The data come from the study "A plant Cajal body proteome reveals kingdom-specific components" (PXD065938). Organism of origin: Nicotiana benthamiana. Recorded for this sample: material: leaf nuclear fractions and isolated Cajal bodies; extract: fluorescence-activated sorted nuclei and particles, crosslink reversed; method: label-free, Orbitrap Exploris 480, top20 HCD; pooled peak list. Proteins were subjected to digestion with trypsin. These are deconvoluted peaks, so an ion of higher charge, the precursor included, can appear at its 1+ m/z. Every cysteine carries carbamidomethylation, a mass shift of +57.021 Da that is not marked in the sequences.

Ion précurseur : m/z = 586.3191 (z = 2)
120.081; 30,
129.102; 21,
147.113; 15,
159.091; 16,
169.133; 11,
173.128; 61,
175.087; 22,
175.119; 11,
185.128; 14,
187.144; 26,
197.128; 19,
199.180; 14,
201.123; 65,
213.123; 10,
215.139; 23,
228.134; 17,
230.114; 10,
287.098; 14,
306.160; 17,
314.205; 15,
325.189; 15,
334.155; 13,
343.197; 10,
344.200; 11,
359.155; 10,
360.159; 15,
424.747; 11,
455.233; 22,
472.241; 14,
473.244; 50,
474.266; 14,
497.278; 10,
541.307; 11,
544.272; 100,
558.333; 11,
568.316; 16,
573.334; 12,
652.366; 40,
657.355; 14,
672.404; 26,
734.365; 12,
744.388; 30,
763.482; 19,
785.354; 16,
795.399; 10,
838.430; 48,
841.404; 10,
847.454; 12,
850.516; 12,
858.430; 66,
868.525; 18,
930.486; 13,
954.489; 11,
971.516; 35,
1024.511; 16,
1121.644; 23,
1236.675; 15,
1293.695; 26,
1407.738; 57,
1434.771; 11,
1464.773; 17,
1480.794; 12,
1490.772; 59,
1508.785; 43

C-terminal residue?
Lysine (K).

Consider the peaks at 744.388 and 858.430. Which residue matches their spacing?
Gap 114.042: asparagine (N), residue mass 114.043.

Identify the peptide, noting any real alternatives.
LSINSNDAIPK [very strong]

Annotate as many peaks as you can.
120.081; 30 unassigned,
129.102; 21 y1-H2O+,
147.113; 15 y1+,
159.091; 16 unassigned,
169.133; 11 unassigned,
173.128; 61 a2+,
175.087; 22 unassigned,
175.119; 11 unassigned,
185.128; 14 unassigned,
187.144; 26 unassigned,
197.128; 19 unassigned,
199.180; 14 unassigned,
201.123; 65 b2+,
213.123; 10 unassigned,
215.139; 23 unassigned,
228.134; 17 unassigned,
230.114; 10 unassigned,
287.098; 14 unassigned,
306.160; 17 unassigned,
314.205; 15 b3+,
325.189; 15 unassigned,
334.155; 13 unassigned,
343.197; 10 unassigned,
344.200; 11 unassigned,
359.155; 10 unassigned,
360.159; 15 unassigned,
424.747; 11 unassigned,
455.233; 22 unassigned,
472.241; 14 unassigned,
473.244; 50 unassigned,
474.266; 14 unassigned,
497.278; 10 unassigned,
541.307; 11 unassigned,
544.272; 100 unassigned,
558.333; 11 unassigned,
568.316; 16 unassigned,
573.334; 12 unassigned,
652.366; 40 unassigned,
657.355; 14 y6+,
672.404; 26 unassigned,
734.365; 12 unassigned,
744.388; 30 y7+,
763.482; 19 unassigned,
785.354; 16 unassigned,
795.399; 10 unassigned,
838.430; 48 unassigned,
841.404; 10 y8-NH3+,
847.454; 12 unassigned,
850.516; 12 unassigned,
858.430; 66 y8+,
868.525; 18 unassigned,
930.486; 13 unassigned,
954.489; 11 y9-NH3+,
971.516; 35 y9+,
1024.511; 16 unassigned,
1121.644; 23 unassigned,
1236.675; 15 unassigned,
1293.695; 26 unassigned,
1407.738; 57 unassigned,
1434.771; 11 unassigned,
1464.773; 17 unassigned,
1480.794; 12 unassigned,
1490.772; 59 unassigned,
1508.785; 43 unassigned

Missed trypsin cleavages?
No missed cleavages.